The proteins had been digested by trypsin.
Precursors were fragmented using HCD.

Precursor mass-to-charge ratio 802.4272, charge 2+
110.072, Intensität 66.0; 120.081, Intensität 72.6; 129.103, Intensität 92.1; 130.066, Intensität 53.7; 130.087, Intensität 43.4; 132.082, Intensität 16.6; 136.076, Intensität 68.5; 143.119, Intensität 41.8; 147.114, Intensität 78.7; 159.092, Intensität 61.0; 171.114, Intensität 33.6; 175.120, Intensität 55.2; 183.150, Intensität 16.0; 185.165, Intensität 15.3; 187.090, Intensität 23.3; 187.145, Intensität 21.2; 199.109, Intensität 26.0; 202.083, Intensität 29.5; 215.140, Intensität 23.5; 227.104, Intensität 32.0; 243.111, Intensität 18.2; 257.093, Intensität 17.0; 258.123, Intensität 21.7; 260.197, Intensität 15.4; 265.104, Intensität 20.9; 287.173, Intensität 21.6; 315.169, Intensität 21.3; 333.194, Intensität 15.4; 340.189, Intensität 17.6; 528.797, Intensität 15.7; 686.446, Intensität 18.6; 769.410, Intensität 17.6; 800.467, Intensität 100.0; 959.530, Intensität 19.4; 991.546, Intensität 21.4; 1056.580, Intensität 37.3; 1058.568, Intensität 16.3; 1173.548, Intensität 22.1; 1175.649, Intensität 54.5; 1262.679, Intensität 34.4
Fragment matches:
m/z 175.12: y1
m/z 1175.65: y10
m/z 1262.68: y11
m/z 243.11: b2
m/z 959.53: y8-H2O
m/z 120.08: immonium F
Peptide call: QNVSPTTELALQFR 0.70 / NQVSNWFINARVR 0.10
More than one sequence is compatible with the scan.
Measured neutral mass: 1602.840 Da